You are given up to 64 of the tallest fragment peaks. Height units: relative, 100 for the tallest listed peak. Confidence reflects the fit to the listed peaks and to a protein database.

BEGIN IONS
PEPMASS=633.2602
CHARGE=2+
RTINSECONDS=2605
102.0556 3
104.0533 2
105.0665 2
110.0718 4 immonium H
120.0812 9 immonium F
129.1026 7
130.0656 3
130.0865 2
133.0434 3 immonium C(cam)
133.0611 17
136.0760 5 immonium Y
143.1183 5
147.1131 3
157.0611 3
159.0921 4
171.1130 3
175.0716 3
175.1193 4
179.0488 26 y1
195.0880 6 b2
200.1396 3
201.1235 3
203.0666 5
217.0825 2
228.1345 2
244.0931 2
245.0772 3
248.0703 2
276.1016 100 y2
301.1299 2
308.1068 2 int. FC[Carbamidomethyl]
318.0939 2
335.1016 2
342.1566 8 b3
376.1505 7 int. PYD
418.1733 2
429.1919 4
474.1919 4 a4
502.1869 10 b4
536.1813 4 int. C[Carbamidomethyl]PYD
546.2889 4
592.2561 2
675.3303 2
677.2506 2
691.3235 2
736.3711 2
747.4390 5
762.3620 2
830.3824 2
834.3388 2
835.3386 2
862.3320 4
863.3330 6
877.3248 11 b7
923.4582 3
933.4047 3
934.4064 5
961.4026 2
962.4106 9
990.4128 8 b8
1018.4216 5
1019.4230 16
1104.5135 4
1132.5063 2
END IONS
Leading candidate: GHFC[Carbamidomethyl]PYDIPC[Carbamidomethyl]
Estimated confidence: 0.99
Runners-up: none
Formula: C56H76N14O16S2; Calculated mass: 1264.5005 Da; Precursor mass error: +4.2 ppm; Explained intensity: 53%; Precursor neutral mass: 1264.506 Da; Peptide ends: one end was not made by the enzyme; Order not shown by the fragments: G1-H2, P5-D7

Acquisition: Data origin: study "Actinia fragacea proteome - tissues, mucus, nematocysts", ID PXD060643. Species: Actinia fragacea. The sample: extract: SDT buffer protein extract, trypsin digest. Proteolysis was carried out with trypsin. Instrument: Q Exactive HF, HCD.